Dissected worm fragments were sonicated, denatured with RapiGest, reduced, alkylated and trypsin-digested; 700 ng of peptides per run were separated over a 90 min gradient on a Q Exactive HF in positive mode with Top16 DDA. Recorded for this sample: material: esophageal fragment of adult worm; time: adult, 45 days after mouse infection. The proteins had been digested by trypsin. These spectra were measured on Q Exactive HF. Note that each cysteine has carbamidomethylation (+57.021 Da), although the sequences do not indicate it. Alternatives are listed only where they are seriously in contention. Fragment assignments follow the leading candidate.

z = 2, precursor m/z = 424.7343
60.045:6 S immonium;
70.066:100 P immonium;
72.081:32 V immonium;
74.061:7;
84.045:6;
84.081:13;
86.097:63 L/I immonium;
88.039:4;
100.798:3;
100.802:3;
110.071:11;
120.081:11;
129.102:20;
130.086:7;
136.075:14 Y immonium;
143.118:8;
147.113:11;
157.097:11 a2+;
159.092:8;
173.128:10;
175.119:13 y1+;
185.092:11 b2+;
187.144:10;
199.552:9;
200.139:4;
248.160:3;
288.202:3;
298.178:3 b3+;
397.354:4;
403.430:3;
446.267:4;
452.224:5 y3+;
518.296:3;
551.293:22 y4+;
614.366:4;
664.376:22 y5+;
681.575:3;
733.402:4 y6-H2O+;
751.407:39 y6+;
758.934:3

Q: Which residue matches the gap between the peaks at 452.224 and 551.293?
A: The step is 99.069; valine (V) has residue mass 99.068 and matches it.

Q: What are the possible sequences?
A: {"PSIVNYR": 0.99}